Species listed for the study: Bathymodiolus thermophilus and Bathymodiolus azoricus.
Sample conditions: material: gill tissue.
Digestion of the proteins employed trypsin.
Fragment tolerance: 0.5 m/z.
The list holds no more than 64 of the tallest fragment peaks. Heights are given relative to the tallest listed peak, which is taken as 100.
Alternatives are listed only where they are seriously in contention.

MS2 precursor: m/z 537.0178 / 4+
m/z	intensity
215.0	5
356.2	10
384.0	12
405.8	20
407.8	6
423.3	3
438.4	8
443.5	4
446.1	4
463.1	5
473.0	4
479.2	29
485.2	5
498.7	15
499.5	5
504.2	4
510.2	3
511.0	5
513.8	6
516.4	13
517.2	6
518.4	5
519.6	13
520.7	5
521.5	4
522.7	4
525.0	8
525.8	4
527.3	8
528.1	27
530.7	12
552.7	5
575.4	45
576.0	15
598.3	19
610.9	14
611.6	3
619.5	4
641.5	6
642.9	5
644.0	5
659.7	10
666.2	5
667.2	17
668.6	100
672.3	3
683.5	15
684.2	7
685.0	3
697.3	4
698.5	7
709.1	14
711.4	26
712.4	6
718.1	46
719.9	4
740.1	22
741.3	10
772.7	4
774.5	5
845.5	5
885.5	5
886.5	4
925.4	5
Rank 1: HSMELLVDAPM[Oxidation]DM[Oxidation]GLGIKR
ID confidence: 0.99
PTMs: oxidation on M11 and oxidation on M13; Molecular formula: C90H153N25O29S3; Monoisotopic mass: 2144.0428 Da; Error: -0.3 ppm; Matched intensity: 54%; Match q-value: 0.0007; Observed mass: 2144.042 Da; Residues whose order the peaks leave open: H1-M3, M11-R19
Peak identities: 668.6: y_12^2, 718.1: y_13^2, 575.4: y_10^2, 479.2: y_13^3, 711.4: b_6, 405.8: b_7^2, 598.3: b_5, 498.7: b_9^2, 610.9: y_11^2, 709.1: y_13-H2O^2, 384.0: y_10^3, 356.2: b_3, 527.3: y_9^2, 712.4: b_6+i, 485.2: b_4, 925.4: b_8, 774.5: y_14^2